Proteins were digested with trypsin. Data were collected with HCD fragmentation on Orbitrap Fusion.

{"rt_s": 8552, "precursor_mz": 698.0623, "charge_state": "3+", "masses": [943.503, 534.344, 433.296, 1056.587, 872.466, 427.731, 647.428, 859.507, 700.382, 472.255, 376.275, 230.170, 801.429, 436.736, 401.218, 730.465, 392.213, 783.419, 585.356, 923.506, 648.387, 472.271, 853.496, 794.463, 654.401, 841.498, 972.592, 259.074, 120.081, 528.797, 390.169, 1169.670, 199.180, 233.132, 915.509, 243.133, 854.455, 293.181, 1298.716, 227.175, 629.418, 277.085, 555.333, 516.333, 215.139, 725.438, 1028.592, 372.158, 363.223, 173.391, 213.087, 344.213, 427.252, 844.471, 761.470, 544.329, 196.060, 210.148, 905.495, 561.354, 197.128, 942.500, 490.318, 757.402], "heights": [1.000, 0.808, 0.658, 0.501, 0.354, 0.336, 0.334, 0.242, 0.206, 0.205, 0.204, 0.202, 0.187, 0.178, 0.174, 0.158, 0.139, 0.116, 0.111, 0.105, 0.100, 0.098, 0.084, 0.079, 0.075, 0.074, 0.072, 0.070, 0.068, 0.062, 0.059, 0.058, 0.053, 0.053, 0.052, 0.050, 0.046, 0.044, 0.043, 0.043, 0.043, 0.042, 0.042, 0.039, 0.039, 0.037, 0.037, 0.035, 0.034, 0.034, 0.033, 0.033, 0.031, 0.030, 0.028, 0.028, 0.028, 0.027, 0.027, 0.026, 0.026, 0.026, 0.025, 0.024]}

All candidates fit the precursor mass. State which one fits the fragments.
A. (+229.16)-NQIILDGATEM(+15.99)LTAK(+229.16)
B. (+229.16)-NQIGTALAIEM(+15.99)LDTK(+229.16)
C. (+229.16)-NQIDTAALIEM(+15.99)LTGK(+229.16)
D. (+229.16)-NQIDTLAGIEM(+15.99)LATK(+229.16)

Choice C ((+229.16)-NQIDTAALIEM(+15.99)LTGK(+229.16)).

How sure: 99%
Ion assignments: 376.275 y1+; 433.296 y2+; 534.344 y3+; 647.428 y4+; 794.463 y5+; 923.506 y6+; 344.213 b1+; 472.271 b2+; 585.356 b3+; 700.382 b4+; 801.429 b5+; 872.466 b6+; 943.503 b7+; 1056.587 b8+; 1169.670 b9+; 1298.716 b10+; 516.333 y3-H2O+; 629.418 y4-H2O+; 730.465 y5-CH4SO+; 859.507 y6-CH4SO+; 905.495 y6-H2O+; 972.592 y7-CH4SO+; 783.419 b5-H2O+; 854.455 b6-H2O+; 844.471 a6+; 915.509 a7+; 1028.592 a8+; 197.128 int. LT-H2O; 199.180 int. LI-CO; 215.139 int. LT; 227.175 int. LI; 243.133 int. IE; 259.074 int. EM(+15.99)-H2O; 277.085 int. EM(+15.99); 372.158 int. IEM(+15.99)-H2O; 390.169 int. IEM(+15.99); 427.252 int. ALIE; 230.170 tag ion